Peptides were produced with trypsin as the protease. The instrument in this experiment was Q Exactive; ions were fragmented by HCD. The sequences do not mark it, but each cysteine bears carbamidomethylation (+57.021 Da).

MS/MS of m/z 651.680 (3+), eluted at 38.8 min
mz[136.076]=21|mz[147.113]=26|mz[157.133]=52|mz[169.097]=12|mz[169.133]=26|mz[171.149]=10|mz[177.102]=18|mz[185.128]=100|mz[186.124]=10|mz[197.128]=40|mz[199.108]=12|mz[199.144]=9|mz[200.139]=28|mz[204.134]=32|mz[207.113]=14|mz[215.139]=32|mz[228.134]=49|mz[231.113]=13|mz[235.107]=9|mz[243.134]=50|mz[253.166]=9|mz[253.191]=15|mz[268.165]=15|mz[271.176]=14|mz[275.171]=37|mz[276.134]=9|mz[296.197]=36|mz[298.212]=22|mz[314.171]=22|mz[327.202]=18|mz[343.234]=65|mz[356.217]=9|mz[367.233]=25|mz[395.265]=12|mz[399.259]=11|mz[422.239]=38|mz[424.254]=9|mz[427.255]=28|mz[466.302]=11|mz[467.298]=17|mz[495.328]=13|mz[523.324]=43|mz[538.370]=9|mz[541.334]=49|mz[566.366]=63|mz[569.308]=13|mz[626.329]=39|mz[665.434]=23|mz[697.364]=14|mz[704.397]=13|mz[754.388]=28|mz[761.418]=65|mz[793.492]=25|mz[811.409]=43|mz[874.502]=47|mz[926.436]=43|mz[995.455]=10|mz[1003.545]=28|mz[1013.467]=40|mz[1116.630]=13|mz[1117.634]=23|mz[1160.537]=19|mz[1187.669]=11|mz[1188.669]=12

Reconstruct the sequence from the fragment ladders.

The 3+ precursor at m/z 651.680 corresponds to a neutral mass of 1952.018 Da.

The y ladder begins at 19.018 (water plus a proton) and is read from the C-terminus:
y1 147.113: +128.095 = K
y2 204.134: +57.021 = G
y3 275.171: +71.037 = A
y4 422.239: +147.068 = F
y5 569.308: +147.069 = F
y6 626.329: +57.021 = G
y7 697.364: +71.035 = A
y8 754.388: +57.024 = G
y9 811.409: +57.021 = G
y10 926.436: +115.027 = a mass that would fit D
y11 1013.467: +87.031 = S
y12 1160.537: +147.070 = F
What is left from the last y ion to MH+: 792.49 = a gap of unknown composition

b series, read from the N-terminus, beginning at a proton (1.007):
b2 200.139: +199.132 = a mass that would fit A + K
b3 271.176: +71.037 = A
b5 467.298: +196.122 = a mass that would fit P + V
b6 566.366: +99.068 = V
b7 665.434: +99.068 = V
b8 793.492: +128.058 = Q

From these steps alone: [gap 199.132]A[gap 196.122]VVQFS[gap 115.027]GGAGFFAGK.

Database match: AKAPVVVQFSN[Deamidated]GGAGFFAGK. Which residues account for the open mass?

AK weighs 199.132, for the gap of 199.132.
PV weighs 196.121, for the gap of 196.122.
N[Deamidated] weighs 115.027, for the gap of 115.027.
Peptide mass: 1952.016 Da (calculated).

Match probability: 99%
Peaks accounted for: 147.113 is y1, 186.124 is y2-18, 200.139 is b2, 204.134 is y2, 253.166 is b3-18, 268.165 is internal-APV, 271.176 is b3, 275.171 is y3, 276.134 is internal-AGF, 296.197 is internal-PVV, 298.212 is internal-VVV, 327.202 is internal-VVQ, 367.233 is internal-APVV, 395.265 is internal-PVVV, 422.239 is y4, 467.298 is b5, 523.324 is internal-PVVVQ, 538.370 is a6, 566.366 is b6, 569.308 is y5, 626.329 is y6, 665.434 is b7, 697.364 is y7, 754.388 is y8, 793.492 is b8, 811.409 is y9, 926.436 is y10, 995.455 is y11-18, 1013.467 is y11, 1160.537 is y12